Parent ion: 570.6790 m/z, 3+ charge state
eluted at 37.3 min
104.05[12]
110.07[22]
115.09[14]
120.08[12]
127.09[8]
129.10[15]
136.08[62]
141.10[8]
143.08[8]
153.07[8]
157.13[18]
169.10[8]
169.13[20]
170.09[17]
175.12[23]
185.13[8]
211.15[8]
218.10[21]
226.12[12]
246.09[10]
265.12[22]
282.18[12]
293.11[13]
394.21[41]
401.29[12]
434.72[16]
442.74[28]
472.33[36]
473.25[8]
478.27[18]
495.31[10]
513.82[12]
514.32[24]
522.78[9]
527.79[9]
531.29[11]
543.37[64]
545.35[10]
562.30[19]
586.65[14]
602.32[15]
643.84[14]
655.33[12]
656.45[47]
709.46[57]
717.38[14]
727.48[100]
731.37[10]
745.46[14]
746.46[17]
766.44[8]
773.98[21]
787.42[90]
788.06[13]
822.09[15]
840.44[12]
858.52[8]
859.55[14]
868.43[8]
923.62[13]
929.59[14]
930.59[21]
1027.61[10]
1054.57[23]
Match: YELRPQPVALAALLR
Posterior probability: 99%
Alternative assignments: none
Modified residues: none; Elemental formula: C79H132N22O20; Intensity explained: 59%; Protein: histidine kinase (C3Y92_13160, A0A4P6HLQ2); Neutral mass: 1709.015 Da; Stretches of unproven order: L3-R4, P5-Q6
Peak identities: 175.12 y1; 401.29 y3; 472.33 y4; 543.37 y5; 656.45 y6; 727.48 y7; 923.62 y9; 709.46 y13²⁺; 773.98 y14²⁺; 293.11 b2; 562.30 b4; 787.42 b6; 394.21 b6²⁺; 442.74 b7²⁺; 1054.57 b9; 527.79 b9²⁺; 265.12 a2; 115.09 internal AA-CO; 143.08 internal AA; 157.13 internal AL-CO; 185.13 internal AL; 226.12 internal PQ; 495.31 internal LRPQ; 136.08 immonium Y

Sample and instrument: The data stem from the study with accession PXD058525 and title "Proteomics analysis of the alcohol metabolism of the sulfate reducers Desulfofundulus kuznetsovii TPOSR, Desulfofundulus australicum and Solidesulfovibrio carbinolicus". Sample details: material: cells; genotype: wild type; treatment: electron donor: methanol; dose: 20 mM; medium: sulfate basal medium with cobalt and vitamin B12; time: mid-exponential phase. Cleavage enzyme: trypsin. Acquired on Orbitrap Exploris 480 with HCD.